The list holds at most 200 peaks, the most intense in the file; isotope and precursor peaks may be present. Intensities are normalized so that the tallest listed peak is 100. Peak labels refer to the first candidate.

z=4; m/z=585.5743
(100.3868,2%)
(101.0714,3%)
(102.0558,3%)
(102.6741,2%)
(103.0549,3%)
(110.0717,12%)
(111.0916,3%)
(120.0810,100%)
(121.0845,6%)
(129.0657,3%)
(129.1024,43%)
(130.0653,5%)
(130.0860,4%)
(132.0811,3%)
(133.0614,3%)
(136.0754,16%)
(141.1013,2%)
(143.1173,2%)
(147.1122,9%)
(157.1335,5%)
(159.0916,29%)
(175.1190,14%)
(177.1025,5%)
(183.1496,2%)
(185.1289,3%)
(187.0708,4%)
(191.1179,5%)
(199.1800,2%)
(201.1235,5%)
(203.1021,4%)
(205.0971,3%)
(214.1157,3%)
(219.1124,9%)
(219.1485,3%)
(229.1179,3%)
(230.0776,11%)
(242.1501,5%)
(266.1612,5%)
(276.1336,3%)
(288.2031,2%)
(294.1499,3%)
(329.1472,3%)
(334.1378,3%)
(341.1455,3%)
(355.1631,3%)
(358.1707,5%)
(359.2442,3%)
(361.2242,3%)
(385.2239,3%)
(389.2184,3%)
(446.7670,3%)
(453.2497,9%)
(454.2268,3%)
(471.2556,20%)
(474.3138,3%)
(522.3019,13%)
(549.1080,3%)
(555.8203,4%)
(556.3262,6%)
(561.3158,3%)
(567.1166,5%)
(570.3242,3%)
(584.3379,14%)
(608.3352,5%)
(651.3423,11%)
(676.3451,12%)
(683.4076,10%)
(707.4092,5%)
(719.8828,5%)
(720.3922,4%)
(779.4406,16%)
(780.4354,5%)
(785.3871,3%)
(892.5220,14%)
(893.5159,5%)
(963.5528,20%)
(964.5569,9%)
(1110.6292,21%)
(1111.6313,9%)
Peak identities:
mz,ion
102.0558,immonium E
120.0810,immonium F
121.0845,immonium F M+1
136.0754,immonium Y
157.1335,int. AL-CO
175.1190,y1
185.1289,int. AL
187.0708,int. AD
191.1179,int. FA-CO
219.1124,int. FA
230.0776,b2
288.2031,y2
329.1472,int. DNV
334.1378,int. FAD
341.1455,b3-NH3
358.1707,b3
359.2442,y3
446.7670,y7^2
453.2497,b4-H2O
454.2268,b4-NH3
471.2556,b4
522.3019,y4
555.8203,y9^2
651.3423,y5
683.4076,b6
719.8828,y12^2
779.4406,y6
892.5220,y7
963.5528,y8
964.5569,y8 M+1
1110.6292,y9
1111.6313,y9 M+1
First choice: NDKIIVFADNVFALKEYAIR
Confidence in the match: secure, 99%
Runners-up: none close
Modified residues: none
Calculated mass: 2338.2685 Da
Intensity explained: 58%
Bonds covered: 14 of 19
From protein: General transcription and DNA repair factor IIH helicase/translocase subunit XPB (ERCC3, P19447)
Protein's organism: Homo sapiens
Order taken from the database: N1-D2, I5-V6, F7-A8, D9-V11

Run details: Species sampled: Homo sapiens. enzyme=trypsin. Fragmentation method: HCD.